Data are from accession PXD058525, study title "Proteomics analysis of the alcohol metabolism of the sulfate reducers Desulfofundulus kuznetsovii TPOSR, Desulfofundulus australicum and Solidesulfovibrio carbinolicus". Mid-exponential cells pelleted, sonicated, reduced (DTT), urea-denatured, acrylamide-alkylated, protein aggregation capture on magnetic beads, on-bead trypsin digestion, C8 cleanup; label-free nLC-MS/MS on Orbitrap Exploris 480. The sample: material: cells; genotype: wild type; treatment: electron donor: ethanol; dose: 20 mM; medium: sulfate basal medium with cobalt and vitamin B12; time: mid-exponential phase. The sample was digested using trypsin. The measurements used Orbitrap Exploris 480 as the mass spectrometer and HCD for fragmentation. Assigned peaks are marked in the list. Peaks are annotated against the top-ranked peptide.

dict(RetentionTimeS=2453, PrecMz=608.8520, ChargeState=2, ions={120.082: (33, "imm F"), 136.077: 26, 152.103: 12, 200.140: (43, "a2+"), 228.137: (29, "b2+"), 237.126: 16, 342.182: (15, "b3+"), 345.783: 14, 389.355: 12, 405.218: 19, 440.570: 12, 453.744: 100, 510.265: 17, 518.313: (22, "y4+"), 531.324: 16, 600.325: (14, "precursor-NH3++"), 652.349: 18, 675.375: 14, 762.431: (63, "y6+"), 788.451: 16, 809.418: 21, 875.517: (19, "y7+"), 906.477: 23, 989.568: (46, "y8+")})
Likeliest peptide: NLNIMLPFVR
Match confidence: 0.90
Share of listed intensity explained: 46% | Backbone bonds with an ion: 4 of 9 | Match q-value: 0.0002 | Order not fixed by the main ion series: N1-L2, M5-L6, P7-R10